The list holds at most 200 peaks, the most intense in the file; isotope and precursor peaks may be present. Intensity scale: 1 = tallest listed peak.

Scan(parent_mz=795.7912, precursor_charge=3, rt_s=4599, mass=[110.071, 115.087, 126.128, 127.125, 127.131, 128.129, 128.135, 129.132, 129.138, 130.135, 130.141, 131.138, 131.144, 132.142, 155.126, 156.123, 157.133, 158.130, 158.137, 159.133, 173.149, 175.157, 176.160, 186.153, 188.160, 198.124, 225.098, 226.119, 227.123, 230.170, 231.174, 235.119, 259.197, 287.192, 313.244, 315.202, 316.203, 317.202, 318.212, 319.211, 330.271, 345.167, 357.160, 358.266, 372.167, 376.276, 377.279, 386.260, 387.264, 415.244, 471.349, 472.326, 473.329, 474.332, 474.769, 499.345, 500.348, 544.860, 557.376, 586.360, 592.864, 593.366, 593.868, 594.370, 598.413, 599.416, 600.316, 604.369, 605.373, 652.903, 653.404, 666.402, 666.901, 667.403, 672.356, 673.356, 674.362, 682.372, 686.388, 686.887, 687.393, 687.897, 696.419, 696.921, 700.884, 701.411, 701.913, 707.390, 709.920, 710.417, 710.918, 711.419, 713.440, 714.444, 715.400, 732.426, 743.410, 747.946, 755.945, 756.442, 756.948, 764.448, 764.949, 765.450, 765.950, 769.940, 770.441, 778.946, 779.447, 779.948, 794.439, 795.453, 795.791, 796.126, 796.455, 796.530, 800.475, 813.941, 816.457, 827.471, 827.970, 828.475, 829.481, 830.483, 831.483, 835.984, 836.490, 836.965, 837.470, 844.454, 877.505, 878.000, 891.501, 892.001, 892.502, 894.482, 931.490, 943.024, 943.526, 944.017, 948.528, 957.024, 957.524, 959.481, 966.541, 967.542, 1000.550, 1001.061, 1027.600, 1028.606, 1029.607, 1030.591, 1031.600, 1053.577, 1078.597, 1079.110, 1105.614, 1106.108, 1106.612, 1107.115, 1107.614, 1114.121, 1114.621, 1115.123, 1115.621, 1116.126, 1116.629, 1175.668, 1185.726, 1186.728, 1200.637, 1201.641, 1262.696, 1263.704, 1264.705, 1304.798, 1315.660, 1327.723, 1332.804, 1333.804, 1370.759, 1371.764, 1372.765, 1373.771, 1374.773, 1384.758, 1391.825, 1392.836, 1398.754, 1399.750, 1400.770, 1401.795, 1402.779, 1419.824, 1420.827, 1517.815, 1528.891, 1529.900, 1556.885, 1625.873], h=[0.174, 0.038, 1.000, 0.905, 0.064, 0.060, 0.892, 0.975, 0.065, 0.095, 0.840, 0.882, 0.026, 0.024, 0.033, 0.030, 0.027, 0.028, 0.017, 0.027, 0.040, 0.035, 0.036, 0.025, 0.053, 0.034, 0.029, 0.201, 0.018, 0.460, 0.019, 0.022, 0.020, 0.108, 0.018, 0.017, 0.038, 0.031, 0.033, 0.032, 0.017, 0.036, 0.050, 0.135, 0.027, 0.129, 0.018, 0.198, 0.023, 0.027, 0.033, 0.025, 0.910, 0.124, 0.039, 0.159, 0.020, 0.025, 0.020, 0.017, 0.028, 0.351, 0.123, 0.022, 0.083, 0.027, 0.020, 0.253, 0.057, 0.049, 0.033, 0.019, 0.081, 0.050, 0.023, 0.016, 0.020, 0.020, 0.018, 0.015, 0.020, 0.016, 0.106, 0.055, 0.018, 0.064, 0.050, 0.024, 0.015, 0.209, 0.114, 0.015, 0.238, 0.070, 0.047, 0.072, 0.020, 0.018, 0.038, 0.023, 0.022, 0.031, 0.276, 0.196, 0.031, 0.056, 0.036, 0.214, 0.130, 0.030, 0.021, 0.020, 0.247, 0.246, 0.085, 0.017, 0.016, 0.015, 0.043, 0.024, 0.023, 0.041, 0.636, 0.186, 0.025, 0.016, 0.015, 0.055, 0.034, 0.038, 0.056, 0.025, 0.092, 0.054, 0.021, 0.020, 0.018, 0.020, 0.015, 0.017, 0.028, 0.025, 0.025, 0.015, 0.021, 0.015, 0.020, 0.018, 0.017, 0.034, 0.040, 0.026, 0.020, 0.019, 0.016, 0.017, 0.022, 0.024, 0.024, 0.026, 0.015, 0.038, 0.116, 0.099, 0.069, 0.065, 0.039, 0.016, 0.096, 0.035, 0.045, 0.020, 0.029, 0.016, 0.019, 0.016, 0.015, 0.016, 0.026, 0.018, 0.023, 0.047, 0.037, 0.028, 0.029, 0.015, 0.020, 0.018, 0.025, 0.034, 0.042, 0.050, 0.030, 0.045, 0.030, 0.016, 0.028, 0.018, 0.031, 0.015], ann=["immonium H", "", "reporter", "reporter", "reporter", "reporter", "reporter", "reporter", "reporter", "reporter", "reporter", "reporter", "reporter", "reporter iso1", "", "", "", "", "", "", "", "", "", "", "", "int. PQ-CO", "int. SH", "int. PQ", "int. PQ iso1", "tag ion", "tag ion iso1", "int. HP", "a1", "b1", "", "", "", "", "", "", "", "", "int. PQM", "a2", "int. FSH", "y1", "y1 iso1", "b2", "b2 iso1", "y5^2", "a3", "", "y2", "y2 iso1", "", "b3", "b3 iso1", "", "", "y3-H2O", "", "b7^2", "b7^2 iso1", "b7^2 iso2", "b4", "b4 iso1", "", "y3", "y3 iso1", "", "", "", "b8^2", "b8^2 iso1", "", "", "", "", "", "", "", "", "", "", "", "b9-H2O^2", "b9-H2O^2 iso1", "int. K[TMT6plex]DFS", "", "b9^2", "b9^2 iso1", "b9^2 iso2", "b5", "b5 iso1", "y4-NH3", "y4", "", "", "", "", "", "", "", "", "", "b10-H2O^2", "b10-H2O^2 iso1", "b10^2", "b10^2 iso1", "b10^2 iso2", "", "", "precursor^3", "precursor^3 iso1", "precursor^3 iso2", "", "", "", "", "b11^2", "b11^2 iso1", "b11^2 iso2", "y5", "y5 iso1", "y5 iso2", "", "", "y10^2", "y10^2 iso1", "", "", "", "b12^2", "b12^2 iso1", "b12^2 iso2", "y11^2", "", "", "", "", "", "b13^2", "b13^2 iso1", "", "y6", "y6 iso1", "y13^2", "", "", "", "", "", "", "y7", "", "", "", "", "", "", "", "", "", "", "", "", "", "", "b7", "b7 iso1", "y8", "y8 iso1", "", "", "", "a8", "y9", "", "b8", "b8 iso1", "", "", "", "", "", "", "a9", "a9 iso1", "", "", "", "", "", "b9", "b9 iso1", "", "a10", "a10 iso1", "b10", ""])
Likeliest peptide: [TMT6plex]-GVIVDK[TMT6plex]DFSHPQMPK[TMT6plex], probability 99%
Mods: a TMT 6/10/11-plex tag on the N-terminus, a TMT 6/10/11-plex tag on K6 and a TMT 6/10/11-plex tag on K15 | Calculated monoisotopic mass: 2384.3495 Da | Backbone bonds with an ion: 14 of 14 | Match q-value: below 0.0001 | Organism: Homo sapiens | Measured neutral mass: 2384.352 Da | Order taken from the database: none

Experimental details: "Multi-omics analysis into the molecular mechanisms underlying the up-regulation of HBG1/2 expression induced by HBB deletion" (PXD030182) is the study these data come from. Biological source: Homo sapiens. Conditions of this sample: strain: HUDEP2; material: cells; mixed conditions: wild type and HBB knockout. Proteolysis was carried out with trypsin. These are HCD spectra acquired on LTQ Orbitrap.